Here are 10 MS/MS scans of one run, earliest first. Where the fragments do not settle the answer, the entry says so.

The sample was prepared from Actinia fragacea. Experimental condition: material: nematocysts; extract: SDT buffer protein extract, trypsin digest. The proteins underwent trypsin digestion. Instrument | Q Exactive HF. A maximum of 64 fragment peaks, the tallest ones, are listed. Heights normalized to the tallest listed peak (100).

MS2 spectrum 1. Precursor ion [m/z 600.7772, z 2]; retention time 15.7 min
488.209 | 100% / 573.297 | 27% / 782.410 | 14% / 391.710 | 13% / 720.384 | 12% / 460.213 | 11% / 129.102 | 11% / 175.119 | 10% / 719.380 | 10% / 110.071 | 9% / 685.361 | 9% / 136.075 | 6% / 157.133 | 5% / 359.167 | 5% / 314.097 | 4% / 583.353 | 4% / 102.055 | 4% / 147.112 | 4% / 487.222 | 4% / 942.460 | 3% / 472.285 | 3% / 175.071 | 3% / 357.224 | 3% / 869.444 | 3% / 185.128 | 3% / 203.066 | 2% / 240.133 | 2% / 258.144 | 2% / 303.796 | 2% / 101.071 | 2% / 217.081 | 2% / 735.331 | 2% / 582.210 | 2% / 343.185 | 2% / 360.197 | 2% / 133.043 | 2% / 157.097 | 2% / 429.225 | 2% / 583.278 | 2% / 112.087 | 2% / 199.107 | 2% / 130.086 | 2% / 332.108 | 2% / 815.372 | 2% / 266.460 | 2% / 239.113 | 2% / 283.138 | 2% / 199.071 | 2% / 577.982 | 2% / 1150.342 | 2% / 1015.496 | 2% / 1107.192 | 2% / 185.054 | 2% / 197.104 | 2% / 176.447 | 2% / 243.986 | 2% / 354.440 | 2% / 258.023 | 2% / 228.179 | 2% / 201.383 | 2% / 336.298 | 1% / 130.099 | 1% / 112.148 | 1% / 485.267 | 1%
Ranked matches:
- DSESPPVEGQR | highly likely
Peak annotations: 101.071 [immonium Q], 102.055 [immonium E], 112.087 [immonium R-NH3], 175.071 [a2], 175.119 [y1], 185.054 [b2-H2O], 203.066 [b2], 314.097 [b3-H2O], 332.108 [b3], 343.185 [y6++], 360.197 [y3], 391.710 [y7++], 685.361 [y6], 782.410 [y7], 869.444 [y8]

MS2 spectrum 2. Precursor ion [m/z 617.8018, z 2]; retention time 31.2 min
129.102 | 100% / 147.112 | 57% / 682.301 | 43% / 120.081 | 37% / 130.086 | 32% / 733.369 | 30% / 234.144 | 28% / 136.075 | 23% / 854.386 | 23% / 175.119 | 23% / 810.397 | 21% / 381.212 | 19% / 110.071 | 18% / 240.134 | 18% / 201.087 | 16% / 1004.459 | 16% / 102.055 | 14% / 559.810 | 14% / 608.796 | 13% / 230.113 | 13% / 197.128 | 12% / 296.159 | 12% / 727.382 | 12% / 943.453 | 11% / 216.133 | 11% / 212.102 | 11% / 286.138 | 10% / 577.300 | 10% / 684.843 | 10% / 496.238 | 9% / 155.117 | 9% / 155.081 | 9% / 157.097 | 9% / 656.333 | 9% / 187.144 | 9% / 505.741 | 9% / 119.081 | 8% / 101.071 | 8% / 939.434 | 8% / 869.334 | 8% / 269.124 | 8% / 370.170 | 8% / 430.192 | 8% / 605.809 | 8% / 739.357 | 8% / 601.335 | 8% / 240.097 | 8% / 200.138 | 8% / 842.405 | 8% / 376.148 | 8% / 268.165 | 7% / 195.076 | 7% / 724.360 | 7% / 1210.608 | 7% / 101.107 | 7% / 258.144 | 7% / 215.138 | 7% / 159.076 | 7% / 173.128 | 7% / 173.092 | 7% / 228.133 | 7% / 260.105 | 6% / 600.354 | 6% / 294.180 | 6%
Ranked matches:
- (pyro)-QLAEKGEDFSK | almost certain
Peak annotations: 101.071 [immonium Q], 101.107 [immonium K], 102.055 [immonium E], 120.081 [immonium F], 129.102 [y1-H2O], 130.086 [y1-NH3], 147.112 [y1], 197.128 [a2], 216.133 [y2-H2O], 234.144 [y2], 268.165 [a3], 296.159 [b3], 381.212 [y3], 430.192 [int(KGED)], 496.238 [y4], 505.741 [y9++], 608.796 [precursor-H2O++], 682.301 [y6], 739.357 [b7], 810.397 [y7], 854.386 [b8], 939.434 [y8]

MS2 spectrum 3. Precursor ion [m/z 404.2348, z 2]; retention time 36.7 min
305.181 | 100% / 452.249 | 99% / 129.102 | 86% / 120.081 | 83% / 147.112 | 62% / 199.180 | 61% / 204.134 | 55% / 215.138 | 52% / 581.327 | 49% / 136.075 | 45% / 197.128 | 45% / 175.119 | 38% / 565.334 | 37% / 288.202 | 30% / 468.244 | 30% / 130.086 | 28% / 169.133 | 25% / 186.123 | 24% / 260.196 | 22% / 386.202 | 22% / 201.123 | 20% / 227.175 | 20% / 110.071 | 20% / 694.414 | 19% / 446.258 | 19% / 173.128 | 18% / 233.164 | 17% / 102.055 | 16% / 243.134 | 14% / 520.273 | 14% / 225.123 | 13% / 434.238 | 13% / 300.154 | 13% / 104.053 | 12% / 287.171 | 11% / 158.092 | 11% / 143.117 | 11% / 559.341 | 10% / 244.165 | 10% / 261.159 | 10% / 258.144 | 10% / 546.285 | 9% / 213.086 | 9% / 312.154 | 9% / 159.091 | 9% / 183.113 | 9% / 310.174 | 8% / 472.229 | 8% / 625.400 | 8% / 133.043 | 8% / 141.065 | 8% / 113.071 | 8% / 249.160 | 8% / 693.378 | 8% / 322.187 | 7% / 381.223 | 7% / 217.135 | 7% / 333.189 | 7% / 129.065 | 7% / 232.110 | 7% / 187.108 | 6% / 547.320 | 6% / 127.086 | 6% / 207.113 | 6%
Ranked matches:
- ELIFTGK | highly likely
Peak annotations: 102.055 [a1], 120.081 [immonium F], 129.102 [y1-H2O], 130.086 [y1-NH3], 147.112 [y1], 186.123 [y2-H2O], 187.108 [y2-NH3], 199.180 [int(LI-CO)], 204.134 [y2], 215.138 [a2], 225.123 [b2-H2O], 227.175 [int(LI)], 233.164 [int(IF-CO)], 243.134 [b2], 261.159 [int(IF)], 287.171 [y3-H2O], 305.181 [y3], 434.238 [y4-H2O], 452.249 [y4], 547.320 [y5-H2O], 565.334 [y5]

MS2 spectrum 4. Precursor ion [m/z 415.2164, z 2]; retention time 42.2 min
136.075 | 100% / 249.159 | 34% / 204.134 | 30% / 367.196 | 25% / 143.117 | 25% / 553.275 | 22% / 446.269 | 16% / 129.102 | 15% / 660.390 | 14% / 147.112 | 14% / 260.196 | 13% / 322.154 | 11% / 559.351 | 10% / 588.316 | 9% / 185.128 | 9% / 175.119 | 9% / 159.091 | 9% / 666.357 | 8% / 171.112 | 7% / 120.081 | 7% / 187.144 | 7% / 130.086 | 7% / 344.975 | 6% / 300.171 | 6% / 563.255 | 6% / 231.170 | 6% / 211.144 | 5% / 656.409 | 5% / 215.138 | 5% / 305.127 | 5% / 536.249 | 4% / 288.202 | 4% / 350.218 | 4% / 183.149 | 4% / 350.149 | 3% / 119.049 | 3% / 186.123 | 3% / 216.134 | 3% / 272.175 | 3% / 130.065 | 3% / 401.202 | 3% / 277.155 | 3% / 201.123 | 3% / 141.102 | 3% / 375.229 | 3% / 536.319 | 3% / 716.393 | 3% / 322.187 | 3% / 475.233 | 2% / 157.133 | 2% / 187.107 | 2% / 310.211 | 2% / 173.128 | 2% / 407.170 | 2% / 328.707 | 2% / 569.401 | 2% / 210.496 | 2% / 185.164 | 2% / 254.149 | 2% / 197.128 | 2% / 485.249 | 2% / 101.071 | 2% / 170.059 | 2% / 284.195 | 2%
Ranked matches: no reliable match

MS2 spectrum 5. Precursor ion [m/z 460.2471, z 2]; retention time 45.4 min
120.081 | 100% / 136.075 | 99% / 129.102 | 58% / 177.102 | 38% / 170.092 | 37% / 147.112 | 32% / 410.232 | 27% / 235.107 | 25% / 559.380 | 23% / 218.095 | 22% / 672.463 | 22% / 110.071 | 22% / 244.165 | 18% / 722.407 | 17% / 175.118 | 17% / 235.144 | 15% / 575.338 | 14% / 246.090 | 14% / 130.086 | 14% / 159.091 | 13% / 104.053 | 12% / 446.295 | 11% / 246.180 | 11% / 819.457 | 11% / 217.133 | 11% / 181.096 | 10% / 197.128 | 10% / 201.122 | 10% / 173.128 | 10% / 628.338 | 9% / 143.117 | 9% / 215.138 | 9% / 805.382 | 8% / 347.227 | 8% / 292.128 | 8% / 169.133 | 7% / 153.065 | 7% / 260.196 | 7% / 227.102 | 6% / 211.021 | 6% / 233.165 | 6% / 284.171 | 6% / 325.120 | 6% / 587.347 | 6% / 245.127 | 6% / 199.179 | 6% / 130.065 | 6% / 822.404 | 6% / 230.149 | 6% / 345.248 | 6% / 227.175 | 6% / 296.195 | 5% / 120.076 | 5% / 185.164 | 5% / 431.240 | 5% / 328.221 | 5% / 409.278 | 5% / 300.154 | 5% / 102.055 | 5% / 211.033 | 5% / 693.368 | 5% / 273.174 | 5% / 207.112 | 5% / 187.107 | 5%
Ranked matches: none found

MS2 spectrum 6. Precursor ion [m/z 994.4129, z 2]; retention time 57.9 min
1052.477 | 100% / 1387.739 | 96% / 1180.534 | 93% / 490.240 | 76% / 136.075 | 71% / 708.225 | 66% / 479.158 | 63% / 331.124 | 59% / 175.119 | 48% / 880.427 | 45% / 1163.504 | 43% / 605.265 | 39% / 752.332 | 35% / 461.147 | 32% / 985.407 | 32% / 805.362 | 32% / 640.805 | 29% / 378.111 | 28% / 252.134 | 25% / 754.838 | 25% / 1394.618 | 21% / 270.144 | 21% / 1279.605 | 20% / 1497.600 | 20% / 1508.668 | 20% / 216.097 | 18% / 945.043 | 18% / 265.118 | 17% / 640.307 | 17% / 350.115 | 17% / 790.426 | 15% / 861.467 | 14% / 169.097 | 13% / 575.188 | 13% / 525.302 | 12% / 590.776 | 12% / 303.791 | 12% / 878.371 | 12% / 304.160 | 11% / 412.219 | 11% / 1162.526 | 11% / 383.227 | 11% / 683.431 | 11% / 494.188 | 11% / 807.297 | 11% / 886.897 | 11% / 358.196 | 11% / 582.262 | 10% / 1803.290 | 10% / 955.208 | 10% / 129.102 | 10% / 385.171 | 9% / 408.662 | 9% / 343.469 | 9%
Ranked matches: none found

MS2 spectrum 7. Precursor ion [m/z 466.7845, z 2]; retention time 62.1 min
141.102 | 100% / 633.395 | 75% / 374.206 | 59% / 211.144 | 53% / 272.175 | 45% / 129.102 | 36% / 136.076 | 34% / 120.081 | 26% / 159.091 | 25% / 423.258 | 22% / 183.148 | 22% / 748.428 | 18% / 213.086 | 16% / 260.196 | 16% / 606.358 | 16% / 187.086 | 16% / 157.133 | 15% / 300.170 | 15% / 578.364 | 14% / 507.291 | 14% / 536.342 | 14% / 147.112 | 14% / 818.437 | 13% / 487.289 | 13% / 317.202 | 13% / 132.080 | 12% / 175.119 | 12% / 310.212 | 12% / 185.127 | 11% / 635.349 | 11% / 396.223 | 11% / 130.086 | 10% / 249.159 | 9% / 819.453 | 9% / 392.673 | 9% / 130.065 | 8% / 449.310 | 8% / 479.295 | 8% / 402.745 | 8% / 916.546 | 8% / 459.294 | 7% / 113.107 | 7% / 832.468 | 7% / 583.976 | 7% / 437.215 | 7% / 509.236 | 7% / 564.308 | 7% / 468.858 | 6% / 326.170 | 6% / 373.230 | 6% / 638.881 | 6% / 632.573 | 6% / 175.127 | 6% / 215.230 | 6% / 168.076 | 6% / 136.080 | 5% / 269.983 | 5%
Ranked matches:
- IWPLYLK | highly likely
Peak annotations: 129.102 [y1-H2O], 130.086 [y1-NH3], 136.076 [immonium Y], 147.112 [y1], 159.091 [immonium W], 260.196 [y2], 272.175 [a2], 300.170 [b2], 317.202 [y5++], 374.206 [int(PLY)], 423.258 [y3], 487.289 [int(PLYL)], 536.342 [y4], 633.395 [y5]

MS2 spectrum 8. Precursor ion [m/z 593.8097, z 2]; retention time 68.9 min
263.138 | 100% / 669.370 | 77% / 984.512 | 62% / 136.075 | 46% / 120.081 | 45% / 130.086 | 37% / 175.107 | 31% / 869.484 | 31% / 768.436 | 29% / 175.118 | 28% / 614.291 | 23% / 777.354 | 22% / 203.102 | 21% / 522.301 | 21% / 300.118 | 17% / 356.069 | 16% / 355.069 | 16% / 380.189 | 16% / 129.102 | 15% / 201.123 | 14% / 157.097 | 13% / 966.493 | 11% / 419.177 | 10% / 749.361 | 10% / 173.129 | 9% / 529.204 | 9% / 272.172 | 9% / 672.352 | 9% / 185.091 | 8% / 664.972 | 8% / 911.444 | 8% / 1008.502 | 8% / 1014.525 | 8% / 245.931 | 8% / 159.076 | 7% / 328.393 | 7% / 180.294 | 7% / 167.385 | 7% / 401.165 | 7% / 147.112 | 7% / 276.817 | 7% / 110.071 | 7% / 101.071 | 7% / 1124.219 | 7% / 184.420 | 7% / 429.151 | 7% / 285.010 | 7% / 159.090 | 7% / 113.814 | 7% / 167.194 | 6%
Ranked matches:
- TTDTVFSLFR | almost certain
Peak annotations: 120.081 [immonium F], 173.129 [int(TV-CO)], 175.107 [a2], 175.118 [y1], 185.091 [b2-H2O], 201.123 [int(TV)], 203.102 [b2], 300.118 [b3-H2O], 401.165 [b4-H2O], 419.177 [b4], 522.301 [y4], 669.370 [y5], 768.436 [y6], 869.484 [y7], 966.493 [y8-H2O], 984.512 [y8]

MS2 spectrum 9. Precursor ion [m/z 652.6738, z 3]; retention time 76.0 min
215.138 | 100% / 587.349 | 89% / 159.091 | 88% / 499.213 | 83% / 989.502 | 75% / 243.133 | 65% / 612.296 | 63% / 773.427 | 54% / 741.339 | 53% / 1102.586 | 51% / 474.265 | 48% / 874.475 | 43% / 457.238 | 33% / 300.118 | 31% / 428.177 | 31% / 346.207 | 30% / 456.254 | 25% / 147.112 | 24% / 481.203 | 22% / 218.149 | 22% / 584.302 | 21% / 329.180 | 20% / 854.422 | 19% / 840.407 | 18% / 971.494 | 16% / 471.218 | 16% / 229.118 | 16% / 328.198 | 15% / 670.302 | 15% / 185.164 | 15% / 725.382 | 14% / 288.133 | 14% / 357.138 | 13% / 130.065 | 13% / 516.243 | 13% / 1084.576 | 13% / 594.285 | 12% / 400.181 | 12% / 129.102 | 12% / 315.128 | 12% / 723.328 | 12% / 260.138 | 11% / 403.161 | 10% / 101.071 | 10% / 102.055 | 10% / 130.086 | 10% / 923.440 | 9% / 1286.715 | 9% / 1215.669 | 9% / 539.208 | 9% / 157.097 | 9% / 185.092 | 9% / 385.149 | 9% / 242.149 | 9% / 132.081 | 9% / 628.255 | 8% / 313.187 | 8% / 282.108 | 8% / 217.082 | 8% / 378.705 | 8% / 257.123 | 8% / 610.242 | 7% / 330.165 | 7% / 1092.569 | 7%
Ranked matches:
- LEPSDGAAILDTWLQQAK | almost certain
Peak annotations: 101.071 [immonium Q], 102.055 [immonium E], 129.102 [y1-H2O], 130.086 [y1-NH3], 147.112 [y1], 157.097 [int(PS-CO)], 159.091 [immonium W], 185.092 [int(PS)], 215.138 [a2], 217.082 [int(DT)], 218.149 [y2], 229.118 [int(LD)], 242.149 [int(LQ)], 243.133 [b2], 257.123 [int(QQ)], 260.138 [int(TW-CO)], 282.108 [int(PSD-H2O)], 288.133 [int(TW)], 300.118 [int(PSD)], 313.187 [int(GAAI)], 315.128 [int(DGAA)], 328.198 [y3-H2O], 329.180 [y3-NH3], 330.165 [int(LDT)], 346.207 [y3], 357.138 [int(PSDG)], 378.705 [y6-NH3++], 385.149 [int(DTW-H2O)], 403.161 [int(DTW)], 428.177 [int(PSDGA)], 456.254 [y4-H2O], 457.238 [y4-NH3], 474.265 [y4], 499.213 [int(PSDGAA)], 516.243 [int(LDTW)], 587.349 [y5], 670.302 [b7], 723.328 [b8-H2O], 741.339 [b8], 773.427 [y6], 854.422 [b9], 874.475 [y7], 971.494 [y8-H2O], 989.502 [y8], 1084.576 [y9-H2O], 1102.586 [y9], 1215.669 [y10], 1286.715 [y11]

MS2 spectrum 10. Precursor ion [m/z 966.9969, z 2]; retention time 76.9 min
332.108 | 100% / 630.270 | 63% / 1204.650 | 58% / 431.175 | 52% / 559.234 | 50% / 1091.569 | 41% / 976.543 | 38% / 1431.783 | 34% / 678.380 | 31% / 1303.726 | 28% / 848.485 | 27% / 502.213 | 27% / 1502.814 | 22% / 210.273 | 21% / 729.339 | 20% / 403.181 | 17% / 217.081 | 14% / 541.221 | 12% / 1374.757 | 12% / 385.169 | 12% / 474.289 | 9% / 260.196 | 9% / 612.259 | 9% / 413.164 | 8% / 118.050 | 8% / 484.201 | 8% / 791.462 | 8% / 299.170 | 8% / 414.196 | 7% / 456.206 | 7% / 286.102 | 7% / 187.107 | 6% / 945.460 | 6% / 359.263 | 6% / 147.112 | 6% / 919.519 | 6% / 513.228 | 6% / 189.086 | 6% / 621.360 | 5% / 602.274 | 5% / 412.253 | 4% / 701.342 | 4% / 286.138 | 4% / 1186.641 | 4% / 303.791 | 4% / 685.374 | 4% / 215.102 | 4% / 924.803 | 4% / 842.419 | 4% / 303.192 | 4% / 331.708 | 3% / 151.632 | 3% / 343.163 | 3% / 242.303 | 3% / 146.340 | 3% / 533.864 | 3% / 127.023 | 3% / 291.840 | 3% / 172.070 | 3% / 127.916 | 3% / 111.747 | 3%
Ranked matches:
- (ac)-ADNLSSVITVDTVNPAFK | about even
Peak annotations: 147.112 [y1], 343.163 [int(DNL)], 456.206 [b4], 602.274 [a6], 612.259 [b6-H2O], 630.270 [b6], 701.342 [a7], 729.339 [b7], 842.419 [b8], 1091.569 [y10], 1186.641 [y11-H2O], 1204.650 [y11], 1303.726 [y12]